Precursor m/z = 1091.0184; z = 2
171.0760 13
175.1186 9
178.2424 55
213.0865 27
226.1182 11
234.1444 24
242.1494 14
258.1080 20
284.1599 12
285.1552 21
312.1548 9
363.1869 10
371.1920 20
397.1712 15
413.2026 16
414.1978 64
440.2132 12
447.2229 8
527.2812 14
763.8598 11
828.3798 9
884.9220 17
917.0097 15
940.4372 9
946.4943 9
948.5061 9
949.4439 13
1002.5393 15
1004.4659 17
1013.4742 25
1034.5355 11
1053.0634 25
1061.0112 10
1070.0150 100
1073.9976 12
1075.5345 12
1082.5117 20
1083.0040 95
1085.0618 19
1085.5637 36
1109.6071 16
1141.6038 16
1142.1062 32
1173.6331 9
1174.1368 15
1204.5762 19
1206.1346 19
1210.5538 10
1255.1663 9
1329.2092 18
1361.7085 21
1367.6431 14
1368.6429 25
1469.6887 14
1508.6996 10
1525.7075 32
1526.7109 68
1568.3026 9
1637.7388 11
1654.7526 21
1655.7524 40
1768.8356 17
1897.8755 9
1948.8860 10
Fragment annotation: [(234.14, "y2"), (363.19, "y3"), (946.49, "y8"), (1075.53, "y9"), (1204.58, "y10"), (1367.64, "y11"), (1525.71, "y13"), (1654.75, "y14"), (285.16, "b2"), (414.20, "b3"), (527.28, "b4"), (1637.74, "y14-17"), (940.44, "y16-17(2+)"), (1004.47, "y17-17(2+)"), (397.17, "b3-17"), (1082.51, "precursor-17(2+)"), (371.19, "int QEL"), (1655.75, "y14+i")]
Sequence: (carb)-LQELEGTYEENERALESK (confidence 85%)
Chemical formula: C91H145N25O37 | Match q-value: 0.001 | Protein match: Laminin subunit beta-2 (LAMB2, P55268) | Residues: 1752-1769 | Protein's organism: Homo sapiens | Precursor neutral mass: 2180.022 Da | Order not shown by the fragments: L1-Q2, G6-T7, N11-L15, S17-K18

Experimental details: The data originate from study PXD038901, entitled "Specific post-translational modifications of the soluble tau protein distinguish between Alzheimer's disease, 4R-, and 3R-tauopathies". Sample from Homo sapiens. Peptides were produced with trypsin as the protease. Precursors were fragmented using HCD; instrument: Orbitrap Fusion Lumos.